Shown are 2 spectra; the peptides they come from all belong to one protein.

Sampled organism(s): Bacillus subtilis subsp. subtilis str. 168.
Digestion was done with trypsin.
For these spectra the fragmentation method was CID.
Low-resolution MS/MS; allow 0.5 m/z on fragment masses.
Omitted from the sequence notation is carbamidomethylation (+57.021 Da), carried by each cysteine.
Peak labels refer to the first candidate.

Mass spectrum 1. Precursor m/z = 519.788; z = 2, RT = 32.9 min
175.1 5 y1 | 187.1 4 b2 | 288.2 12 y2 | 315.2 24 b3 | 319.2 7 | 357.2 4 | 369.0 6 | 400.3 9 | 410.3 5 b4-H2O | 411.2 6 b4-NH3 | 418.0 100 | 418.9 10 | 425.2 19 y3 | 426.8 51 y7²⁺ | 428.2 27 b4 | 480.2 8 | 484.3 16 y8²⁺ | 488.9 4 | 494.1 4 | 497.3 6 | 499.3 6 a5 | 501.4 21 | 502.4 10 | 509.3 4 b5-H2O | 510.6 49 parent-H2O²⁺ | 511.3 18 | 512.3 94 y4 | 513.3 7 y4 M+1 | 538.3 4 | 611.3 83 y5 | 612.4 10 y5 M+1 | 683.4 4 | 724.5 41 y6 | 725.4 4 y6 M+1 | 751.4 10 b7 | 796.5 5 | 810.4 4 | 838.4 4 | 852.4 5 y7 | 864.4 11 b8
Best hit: ADQLVSHLR
ID confidence: almost certain
Could also be: none

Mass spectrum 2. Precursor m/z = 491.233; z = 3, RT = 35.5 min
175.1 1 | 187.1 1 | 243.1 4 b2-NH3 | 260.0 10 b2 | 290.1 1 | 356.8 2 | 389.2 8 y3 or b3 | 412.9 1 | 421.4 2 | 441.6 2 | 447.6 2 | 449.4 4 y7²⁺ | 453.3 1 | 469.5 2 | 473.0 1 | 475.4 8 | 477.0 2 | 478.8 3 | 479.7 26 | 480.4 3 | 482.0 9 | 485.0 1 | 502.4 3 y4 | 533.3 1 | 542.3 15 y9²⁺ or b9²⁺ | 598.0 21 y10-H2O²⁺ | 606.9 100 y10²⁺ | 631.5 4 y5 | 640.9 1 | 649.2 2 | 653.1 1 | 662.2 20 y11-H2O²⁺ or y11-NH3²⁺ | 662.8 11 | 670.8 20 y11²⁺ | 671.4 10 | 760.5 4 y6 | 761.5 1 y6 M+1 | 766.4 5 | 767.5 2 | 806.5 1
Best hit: MQEVSHEEIVDR
ID confidence: almost certain
Could also be: none

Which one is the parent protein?
Putative phosphoesterase YjcG (yjcG, O31629).

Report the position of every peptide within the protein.
ADQLVSHLR (48-56), MQEVSHEEIVDR (136-147).

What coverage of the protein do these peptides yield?
Covered residues: 21/171 (12%).